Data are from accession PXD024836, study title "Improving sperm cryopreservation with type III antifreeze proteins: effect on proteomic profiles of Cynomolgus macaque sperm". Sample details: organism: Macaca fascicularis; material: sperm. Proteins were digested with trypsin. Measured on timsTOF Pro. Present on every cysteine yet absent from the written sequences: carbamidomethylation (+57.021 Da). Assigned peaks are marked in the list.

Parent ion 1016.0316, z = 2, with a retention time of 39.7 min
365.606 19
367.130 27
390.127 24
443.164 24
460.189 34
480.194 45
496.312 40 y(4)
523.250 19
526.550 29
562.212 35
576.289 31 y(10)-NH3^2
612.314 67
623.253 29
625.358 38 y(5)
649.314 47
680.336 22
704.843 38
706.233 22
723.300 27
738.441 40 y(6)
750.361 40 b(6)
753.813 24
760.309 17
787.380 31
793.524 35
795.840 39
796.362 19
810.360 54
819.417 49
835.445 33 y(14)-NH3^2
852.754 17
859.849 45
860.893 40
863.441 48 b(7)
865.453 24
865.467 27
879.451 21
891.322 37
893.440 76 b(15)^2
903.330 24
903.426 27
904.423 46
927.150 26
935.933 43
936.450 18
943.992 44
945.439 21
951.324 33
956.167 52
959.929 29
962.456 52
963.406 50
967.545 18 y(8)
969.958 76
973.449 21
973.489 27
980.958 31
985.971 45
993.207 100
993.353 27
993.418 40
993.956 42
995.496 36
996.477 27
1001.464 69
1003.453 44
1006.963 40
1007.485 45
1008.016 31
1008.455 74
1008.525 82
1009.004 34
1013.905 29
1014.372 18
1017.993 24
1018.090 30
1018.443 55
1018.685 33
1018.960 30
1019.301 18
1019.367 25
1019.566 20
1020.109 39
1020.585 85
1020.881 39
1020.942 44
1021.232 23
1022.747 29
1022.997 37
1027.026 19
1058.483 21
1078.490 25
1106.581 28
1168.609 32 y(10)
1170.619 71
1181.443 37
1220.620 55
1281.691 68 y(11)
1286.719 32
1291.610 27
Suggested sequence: TKDEYLINSQTIEHIVK (prob. 90%)
Elemental formula: C90H147N23O30
Bonds covered: 7 of 16
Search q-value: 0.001
Measured neutral mass: 2030.049 Da
Order not shown by the fragments: T1-L6, N8-S9, Q10-T11, H14-I15, V16-K17